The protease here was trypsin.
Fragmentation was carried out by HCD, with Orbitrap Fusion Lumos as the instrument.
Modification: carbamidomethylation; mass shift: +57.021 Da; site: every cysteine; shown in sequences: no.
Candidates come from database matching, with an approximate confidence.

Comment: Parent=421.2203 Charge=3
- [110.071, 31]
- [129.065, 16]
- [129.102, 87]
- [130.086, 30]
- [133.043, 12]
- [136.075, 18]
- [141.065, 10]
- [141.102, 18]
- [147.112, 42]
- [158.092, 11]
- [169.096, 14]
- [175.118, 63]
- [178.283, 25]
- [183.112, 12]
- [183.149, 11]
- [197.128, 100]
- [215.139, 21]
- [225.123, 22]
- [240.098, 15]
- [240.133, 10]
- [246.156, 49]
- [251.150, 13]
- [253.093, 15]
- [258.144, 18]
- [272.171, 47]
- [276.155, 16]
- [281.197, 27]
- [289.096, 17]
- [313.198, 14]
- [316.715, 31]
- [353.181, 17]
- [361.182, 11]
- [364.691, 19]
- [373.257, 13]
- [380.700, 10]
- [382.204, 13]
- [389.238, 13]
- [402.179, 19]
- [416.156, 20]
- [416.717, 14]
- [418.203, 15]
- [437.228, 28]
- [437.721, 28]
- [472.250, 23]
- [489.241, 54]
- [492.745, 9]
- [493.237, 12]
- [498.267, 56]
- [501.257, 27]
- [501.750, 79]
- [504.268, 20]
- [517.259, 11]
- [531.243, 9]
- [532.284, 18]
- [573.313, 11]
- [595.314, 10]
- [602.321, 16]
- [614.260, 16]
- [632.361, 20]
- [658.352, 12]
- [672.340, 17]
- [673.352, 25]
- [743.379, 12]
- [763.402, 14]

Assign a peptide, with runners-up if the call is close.
ELQQMKDIEK (very high, 99%)

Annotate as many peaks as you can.
| m/z | ion |
|---|---|
| 129.102 | y1-H2O |
| 130.086 | y1-NH3 |
| 147.112 | y1 |
| 215.139 | a2 |
| 225.123 | b2-H2O |
| 258.144 | y2-H2O |
| 276.155 | y2 |
| 353.181 | b3-H2O |
| 382.204 | y6++ |
| 389.238 | y3 |
| 437.228 | y7-H2O++ |
| 437.721 | y7-NH3++ |
| 501.257 | y8-H2O++ |
| 501.750 | y8-NH3++ |
| 504.268 | y4 |
| 632.361 | y5 |
| 763.402 | y6 |

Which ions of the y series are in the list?
y1, y2, y3, y4, y5 and y6.

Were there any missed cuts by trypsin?
1, after K6.